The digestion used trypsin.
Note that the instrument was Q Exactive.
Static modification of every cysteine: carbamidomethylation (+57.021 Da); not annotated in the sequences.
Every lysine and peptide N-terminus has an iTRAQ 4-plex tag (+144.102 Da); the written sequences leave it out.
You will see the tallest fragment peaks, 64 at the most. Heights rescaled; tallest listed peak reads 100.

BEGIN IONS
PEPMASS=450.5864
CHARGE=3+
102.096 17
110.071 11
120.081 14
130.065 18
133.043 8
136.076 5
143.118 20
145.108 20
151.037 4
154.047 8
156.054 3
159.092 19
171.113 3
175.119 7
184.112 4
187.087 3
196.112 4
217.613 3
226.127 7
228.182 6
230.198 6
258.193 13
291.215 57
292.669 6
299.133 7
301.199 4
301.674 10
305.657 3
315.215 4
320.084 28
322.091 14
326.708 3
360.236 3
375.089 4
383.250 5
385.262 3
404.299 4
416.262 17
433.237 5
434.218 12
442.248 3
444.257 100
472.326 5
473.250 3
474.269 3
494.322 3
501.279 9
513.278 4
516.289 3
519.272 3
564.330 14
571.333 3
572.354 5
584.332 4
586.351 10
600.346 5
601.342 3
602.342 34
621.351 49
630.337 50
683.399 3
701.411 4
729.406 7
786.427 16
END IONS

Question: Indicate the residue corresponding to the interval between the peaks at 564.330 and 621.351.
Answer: The spacing of 57.021 matches glycine (G), whose residue mass is 57.021.

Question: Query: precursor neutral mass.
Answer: It is 1348.737 Da, since (m/z − 1.00728) × 3 gives that value.

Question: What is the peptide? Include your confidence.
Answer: LGEWVGLCK (0.99)

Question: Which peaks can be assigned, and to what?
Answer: y1 291.215, y2++ 226.127, y3 564.330, y4 621.351, b1 258.193, b2 315.215, b3 444.257, b4 630.337, b5 729.406, b6 786.427, y2-H2O 433.237, y2-NH3 434.218, y2-NH3++ 217.613, a1 230.198, a3 416.262, a4 602.342, a5 701.411, int(GL-CO) 143.118, int(GL) 171.113, immonium C(cam) 133.043, immonium W 159.092, whole tag 145.108

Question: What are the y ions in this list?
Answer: y1, y2, y3 and y4.

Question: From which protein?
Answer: Small ribosomal subunit protein eS12 (Rps12, P63323), residues 85 to 93.